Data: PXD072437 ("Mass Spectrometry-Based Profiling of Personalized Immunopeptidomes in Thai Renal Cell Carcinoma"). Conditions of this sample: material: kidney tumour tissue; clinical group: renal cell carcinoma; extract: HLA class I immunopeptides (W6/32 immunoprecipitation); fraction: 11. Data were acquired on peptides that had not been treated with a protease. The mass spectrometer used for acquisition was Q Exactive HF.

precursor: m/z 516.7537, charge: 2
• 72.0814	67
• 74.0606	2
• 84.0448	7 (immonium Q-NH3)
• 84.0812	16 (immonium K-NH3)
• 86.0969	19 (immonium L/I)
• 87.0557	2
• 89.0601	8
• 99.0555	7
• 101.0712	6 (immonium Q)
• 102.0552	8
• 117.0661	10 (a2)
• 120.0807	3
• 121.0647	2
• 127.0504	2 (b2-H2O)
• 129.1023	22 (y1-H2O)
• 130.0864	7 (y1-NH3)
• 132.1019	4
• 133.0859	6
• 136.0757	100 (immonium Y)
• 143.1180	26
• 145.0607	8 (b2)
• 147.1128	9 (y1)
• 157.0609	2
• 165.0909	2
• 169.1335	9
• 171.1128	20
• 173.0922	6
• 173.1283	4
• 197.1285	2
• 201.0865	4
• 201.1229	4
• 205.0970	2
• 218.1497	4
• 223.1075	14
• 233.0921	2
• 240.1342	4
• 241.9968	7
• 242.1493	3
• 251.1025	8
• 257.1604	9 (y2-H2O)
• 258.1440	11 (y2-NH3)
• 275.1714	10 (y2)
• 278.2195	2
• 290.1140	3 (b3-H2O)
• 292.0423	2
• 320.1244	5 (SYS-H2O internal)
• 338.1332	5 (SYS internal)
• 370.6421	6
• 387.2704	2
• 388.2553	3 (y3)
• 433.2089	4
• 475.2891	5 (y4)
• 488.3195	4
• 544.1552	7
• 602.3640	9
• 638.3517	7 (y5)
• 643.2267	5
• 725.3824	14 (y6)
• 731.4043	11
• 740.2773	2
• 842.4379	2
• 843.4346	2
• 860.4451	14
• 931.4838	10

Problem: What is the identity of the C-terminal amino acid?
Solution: K = lysine.

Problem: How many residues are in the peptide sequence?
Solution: Number of residues: 9.

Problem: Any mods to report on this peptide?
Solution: No, none to report.

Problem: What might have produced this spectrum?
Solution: GSYSYSIQK
Confidence: 99%
Runners-up: none in contention

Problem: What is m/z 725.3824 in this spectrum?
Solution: The m/z 725.3824 peak is y6, meaning the last 6 residues (SYSIQK), charge 1+.